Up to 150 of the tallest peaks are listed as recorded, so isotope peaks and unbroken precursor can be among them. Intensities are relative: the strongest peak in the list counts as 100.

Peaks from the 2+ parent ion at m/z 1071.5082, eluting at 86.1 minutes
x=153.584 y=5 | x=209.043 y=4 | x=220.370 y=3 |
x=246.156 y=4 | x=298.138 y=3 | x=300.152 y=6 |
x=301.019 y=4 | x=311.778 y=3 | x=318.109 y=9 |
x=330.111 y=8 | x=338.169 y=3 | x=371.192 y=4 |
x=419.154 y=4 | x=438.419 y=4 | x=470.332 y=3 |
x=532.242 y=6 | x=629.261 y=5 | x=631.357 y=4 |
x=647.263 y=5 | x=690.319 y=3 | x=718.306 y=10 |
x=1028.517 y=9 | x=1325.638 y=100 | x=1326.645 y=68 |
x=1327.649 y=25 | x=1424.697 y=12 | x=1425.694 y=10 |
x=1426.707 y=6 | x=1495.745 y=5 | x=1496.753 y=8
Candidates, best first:
* DTMGELAVPAEAYYGVQTAR, 0.90
Elemental formula: C93H144N24O32S; Calculated mass: 2141.0099 Da; Precursor mass error: -3.8 ppm; Bonds covered: 6 of 19; Protein match: Fumarate hydratase class II (fumC, A0A0K2GC26); Precursor neutral mass: 2141.002 Da; Residues whose order the peaks leave open: D1-L6, P9-E11, A12-Y14, G15-T18, A19-R20
Peaks accounted for: y2+ at 246.156, int. PAE at 298.138, int. GEL at 300.152, int. MGE at 318.109, b3-H2O+ at 330.111, int. GELA at 371.192, int. TMGE at 419.154, int. PAEAY at 532.242, b6-H2O+ at 629.261, y6+ at 631.357, b6+ at 647.263, b7+ at 718.306, y9+ at 1028.517, y12+ at 1325.638, y12+ M+1 at 1326.645, y12+ M+2 at 1327.649, y13+ at 1424.697, y13+ M+1 at 1425.694, y13+ M+2 at 1426.707, y14+ at 1495.745, y14+ M+1 at 1496.753

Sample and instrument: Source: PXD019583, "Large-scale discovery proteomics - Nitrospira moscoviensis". Sample origin: Nitrospira moscoviensis. The protease used was trypsin. These spectra were measured on Q Exactive.